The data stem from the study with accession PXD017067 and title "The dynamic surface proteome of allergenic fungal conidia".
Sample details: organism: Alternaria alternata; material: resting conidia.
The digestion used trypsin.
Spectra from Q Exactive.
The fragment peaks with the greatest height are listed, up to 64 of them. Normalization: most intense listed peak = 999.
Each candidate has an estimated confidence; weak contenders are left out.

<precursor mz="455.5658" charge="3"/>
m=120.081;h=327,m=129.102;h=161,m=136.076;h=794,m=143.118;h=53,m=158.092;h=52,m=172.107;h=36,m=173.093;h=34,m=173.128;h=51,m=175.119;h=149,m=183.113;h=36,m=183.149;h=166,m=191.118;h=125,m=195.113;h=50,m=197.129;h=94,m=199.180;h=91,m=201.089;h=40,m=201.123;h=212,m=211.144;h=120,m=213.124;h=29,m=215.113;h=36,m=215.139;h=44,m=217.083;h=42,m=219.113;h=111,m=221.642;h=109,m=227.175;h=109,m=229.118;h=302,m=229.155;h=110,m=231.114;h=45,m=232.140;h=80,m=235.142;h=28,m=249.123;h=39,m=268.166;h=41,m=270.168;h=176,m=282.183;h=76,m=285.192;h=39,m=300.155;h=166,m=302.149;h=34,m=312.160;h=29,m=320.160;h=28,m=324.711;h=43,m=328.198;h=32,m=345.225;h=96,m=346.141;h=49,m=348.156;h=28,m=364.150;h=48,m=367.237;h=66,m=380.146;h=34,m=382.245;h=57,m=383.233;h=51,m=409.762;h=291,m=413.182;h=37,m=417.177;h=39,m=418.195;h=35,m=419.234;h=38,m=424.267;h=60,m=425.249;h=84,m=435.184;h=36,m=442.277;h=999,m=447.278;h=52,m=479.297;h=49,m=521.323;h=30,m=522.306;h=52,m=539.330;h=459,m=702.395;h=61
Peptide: VEAFTDYPPLGR, secure
Modifications: none; Theoretical neutral mass: 1363.6772 Da; Matched intensity: 74%; Backbone bonds with an ion: 8 of 11; Precursor neutral mass: 1363.676 Da
Annotated peaks: 120.081 imm F, 136.076 imm Y, 158.092 y1-NH3, 175.119 y1, 183.149 int. PL-CO, 191.118 int. AF-CO, 195.113 int. PP, 201.123 a2, 211.144 int. PL, 215.113 y2-NH3, 217.083 int. TD, 219.113 int. AF, 221.642 y4^2, 229.118 b2, 231.114 int. FT-H2O, 232.140 y2, 249.123 int. FT, 268.166 int. PLG, 270.168 y5^2, 300.155 b3, 302.149 int. AFT-H2O, 320.160 int. AFT, 328.198 y3-NH3, 345.225 y3, 346.141 int. FTD-H2O, 348.156 int. EAF, 364.150 int. FTD, 380.146 int. TDY, 424.267 y4-H2O, 425.249 y4-NH3, 435.184 int. AFTD, 442.277 y4, 522.306 y5-NH3, 539.330 y5, 702.395 y6